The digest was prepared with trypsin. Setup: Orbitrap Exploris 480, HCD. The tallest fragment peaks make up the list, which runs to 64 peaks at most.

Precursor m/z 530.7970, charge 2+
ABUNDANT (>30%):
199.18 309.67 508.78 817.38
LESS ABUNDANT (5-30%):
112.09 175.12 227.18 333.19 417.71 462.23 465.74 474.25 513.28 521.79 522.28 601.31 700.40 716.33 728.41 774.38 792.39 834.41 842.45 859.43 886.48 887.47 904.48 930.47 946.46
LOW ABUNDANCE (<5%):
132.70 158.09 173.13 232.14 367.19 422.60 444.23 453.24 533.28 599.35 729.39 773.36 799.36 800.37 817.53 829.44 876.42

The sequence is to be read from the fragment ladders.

Taking the precursor at m/z 530.7970 with its charge of 2+, we get a neutral mass of 1059.579 Da.

The y ladder begins at 19.018 (water plus a proton) and is read from the C-terminus:
y1 175.12: +156.10 = R
y2 232.14: +57.02 = G
y3 333.19: +101.05 = T
y4 462.23: +129.04 = E
y 834.41: +372.18 = a gap, not read here
Delta mass, final y ion to intact peptide (MH+): 226.18 = a gap consistent with L/I + L/I

b series, N-terminal end first, starting from the mass of a proton (1.007):
b2 227.18: +226.17 = a gap consistent with L/I + L/I
b 599.35: +372.17 = a gap consistent with W + W
b 728.41: +129.06 = E
b 886.48: +158.07 = perhaps A + S, or G + T (order unknown)
From the final b ion to the whole peptide (MH+ minus water): 156.10 = R

So far the sequence reads (226.17 Da)(372.17 Da)ETGR, with masses in place of the unread parts.

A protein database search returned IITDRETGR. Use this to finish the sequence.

The gap of 226.17 is II, calculated 226.168.
The gap of 372.17 is TDR, calculated 372.176.
Its calculated mass is 1059.567 Da, and the precursor gives 1059.579.

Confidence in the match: 0.99
Annotation: [(112.09, "immonium R-NH3"), (158.09, "y1-NH3"), (175.12, "y1"), (199.18, "a2"), (227.18, "b2"), (232.14, "y2"), (309.67, "y5++"), (333.19, "y3"), (367.19, "y6++"), (417.71, "y7++"), (444.23, "y4-H2O"), (462.23, "y4"), (465.74, "y8-NH3++"), (474.25, "y8++"), (521.79, "p-H2O++"), (522.28, "p-NH3++"), (599.35, "b5"), (601.31, "y5-NH3"), (700.40, "a6"), (716.33, "y6-NH3"), (728.41, "b6"), (817.38, "y7-NH3"), (829.44, "b7"), (834.41, "y7"), (886.48, "b8"), (930.47, "y8-NH3")]